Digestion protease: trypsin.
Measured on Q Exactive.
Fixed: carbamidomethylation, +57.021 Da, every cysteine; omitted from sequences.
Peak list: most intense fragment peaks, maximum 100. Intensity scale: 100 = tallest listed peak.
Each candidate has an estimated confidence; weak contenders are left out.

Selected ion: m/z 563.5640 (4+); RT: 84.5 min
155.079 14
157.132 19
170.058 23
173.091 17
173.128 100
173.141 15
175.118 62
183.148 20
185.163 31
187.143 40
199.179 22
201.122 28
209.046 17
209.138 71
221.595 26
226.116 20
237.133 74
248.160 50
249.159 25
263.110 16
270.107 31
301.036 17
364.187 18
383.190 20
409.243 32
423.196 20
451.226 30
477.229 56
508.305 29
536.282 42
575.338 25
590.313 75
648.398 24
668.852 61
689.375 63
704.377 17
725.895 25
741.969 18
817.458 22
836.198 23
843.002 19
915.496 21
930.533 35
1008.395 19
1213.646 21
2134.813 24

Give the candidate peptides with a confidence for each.
HVADLPALLHPGDLLVLNDTK
How sure: confident

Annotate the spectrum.
y2	248.160
y4	477.229
y5	590.313
y6	689.375
b2	237.133
b4	423.196
b5	536.282
b7	704.377
b8	817.458
b9	930.533
b13++	668.852
y3-H2O++	173.091
a2	209.138
int. PG	155.079
int. PGD	270.107
int. PGDL	383.190

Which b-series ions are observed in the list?
b2, b4, b5, b7, b8, b9 and b13.

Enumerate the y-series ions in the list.
y2, y4, y5 and y6.